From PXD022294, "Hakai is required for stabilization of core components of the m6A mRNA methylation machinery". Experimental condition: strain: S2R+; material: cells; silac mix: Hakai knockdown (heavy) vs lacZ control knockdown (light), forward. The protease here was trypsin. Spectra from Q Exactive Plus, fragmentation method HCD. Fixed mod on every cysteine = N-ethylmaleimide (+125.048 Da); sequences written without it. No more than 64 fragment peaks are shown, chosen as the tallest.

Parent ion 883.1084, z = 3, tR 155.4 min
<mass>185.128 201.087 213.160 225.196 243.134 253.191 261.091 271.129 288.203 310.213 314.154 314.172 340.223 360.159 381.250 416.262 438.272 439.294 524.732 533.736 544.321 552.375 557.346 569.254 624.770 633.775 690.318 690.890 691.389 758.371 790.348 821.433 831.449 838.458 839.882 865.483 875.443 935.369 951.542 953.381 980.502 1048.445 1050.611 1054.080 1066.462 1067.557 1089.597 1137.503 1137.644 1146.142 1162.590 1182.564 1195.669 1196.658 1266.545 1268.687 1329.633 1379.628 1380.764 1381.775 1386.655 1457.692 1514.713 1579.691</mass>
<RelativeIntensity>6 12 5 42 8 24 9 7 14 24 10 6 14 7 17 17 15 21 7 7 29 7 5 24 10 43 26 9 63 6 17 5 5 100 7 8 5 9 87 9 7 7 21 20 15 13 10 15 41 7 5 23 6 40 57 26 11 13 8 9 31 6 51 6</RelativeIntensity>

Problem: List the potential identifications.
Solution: SGHPTSCASIAEIMSVLFFQQLR (firm, 99%)

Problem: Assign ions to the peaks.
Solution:
ion	m/z
y2	288.203
y3	416.262
y4	544.321
y5	691.389
y6	838.458
y7	951.542
y8	1050.611
y9	1137.644
y10	1268.687
y11	1381.775
b9	953.381
b10	1066.462
b10++	533.736
b11	1137.503
b11++	569.254
b12	1266.545
b12++	633.775
b13	1379.628
b13++	690.318
y6-NH3	821.433
b9-H2O	935.369
b10-H2O	1048.445
b10-H2O++	524.732
b12-H2O++	624.770
b15-H2O	1579.691
b15-H2O++	790.348
b16-H2O++	839.882
internal IA	185.128
internal AE	201.087
internal VL	213.160
internal EI	243.134
internal IAE	314.172